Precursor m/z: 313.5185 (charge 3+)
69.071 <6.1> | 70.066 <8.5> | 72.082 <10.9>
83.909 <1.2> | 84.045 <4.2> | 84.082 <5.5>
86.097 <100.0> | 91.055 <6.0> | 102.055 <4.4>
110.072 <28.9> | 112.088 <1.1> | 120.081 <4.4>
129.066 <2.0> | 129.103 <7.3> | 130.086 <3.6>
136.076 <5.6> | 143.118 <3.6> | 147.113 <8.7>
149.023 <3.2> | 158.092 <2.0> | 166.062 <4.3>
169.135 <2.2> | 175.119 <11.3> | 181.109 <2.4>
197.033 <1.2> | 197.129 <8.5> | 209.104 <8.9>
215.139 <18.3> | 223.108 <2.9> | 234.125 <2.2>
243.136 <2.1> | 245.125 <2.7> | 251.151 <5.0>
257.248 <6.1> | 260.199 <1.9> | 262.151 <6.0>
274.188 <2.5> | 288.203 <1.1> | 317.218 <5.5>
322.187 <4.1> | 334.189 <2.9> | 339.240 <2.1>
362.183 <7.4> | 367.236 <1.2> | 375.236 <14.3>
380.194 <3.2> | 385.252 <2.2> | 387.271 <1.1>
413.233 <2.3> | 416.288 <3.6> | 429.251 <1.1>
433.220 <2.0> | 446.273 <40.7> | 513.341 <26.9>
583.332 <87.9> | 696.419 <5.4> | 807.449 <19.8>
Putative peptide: IEIHALSR (confidence 0.99)
PTMs: none | Chemical formula: C41H71N13O12 | Precursor mass error: -0.9 ppm | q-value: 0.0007 | From protein: Clp R domain-containing protein (SMACR_08097, A0A8S8ZQW4) | Position in protein: 443-450 | Organism: Sordaria macrospora | Precursor neutral mass: 937.534 Da
Interpreted peaks:
- immonium E-18, 84.045
- immonium L/I, 86.097
- immonium E, 102.055
- immonium H, 110.072
- immonium R-17, 112.088
- y1-17, 158.092
- y1, 175.119
- HA-28 internal, 181.109
- HA internal, 209.104
- a2, 215.139
- b2, 243.136
- y2-17, 245.125
- IH internal, 251.151
- y2, 262.151
- IHA internal, 322.187
- EIH-18 internal, 362.183
- y3, 375.236
- EIH internal, 380.194
- y7^2, 413.233
- y4, 446.273
- y5, 583.332
- y6, 696.419
- y7-18, 807.449

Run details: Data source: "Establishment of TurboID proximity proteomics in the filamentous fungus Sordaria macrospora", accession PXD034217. Organism of origin: Sordaria macrospora. Experimental condition: material: mycelium; medium: Sordaria Westergaard's medium with 50 nM biotin and 40 mg/L arginine; time: 4 days growth; treatment: biotin boost 10 µM, 30 min; extract: biotin affinity purification (Strep-Tactin). The digesting enzyme was trypsin. These spectra were measured on Q Exactive HF. Fragments with a clear isotope pattern were recalculated as singly charged ions.